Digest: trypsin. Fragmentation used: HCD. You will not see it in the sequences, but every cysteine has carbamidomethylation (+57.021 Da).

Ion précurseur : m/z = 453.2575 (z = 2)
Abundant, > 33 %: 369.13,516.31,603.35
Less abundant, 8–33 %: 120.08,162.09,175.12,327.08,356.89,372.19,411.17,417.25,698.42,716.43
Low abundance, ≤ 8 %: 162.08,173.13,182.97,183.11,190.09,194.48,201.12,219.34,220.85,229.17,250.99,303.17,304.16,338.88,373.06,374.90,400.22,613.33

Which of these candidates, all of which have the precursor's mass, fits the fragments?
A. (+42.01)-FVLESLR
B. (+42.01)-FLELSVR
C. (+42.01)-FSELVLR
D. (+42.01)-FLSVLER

D fits best. Matching b and y ions: 3 for A, 5 for B, 3 for C and 8 for D.

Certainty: high
Fragment matches: immonium F at 120.08; a1 at 162.09; internal LS-CO at 173.13; y1 at 175.12; internal LS-H2O at 183.11; b1 at 190.09; internal LS at 201.12; b2 at 303.17; y2 at 304.16; b3-H2O at 372.19; y3-NH3 at 400.22; y3 at 417.25; y4 at 516.31; y5 at 603.35; y6-H2O at 698.42; y6 at 716.43